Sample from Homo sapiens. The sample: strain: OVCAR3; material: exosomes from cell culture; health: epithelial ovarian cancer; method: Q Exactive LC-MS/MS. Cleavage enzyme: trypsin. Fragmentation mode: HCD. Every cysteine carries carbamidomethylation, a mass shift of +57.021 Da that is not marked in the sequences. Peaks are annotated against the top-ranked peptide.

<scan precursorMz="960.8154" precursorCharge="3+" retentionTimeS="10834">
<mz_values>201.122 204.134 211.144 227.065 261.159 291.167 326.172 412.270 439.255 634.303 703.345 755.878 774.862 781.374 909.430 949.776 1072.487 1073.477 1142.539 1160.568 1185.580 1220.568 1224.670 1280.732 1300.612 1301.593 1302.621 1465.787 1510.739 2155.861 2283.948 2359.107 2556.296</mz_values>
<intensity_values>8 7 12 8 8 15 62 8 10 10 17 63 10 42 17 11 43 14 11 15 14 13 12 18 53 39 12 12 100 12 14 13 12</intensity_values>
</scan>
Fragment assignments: 204.134 is y2, 291.167 is y3, 634.303 is y6, 781.374 is y7, 909.430 is y8, 1072.487 is y9, 1185.580 is y10, 1300.612 is y11, 1510.739 is y13, 755.878 is y13 2+, 201.122 is b2, 703.345 is b7, 1160.568 is b11, 1142.539 is b11-H2O, 211.144 is internal PL, 326.172 is internal PID, 439.255 is internal LPID
Proposed sequence: VTSMQGVINETPLPIDLYQFDDISGK
Estimated probability: 90%
PTMs: none | Calculated monoisotopic mass: 2879.4263 Da | Error: -0.7 ppm | Intensity explained: 70% | Cleavages seen: 12 of 25 | Protein match: Teneurin-3 (TENM3, Q9P273) | Neutral mass: 2879.424 Da | Order taken from the database: V1-T2, S3-V7, I8-T11, P12-L13, P14-I15, D21-I23, G25-K26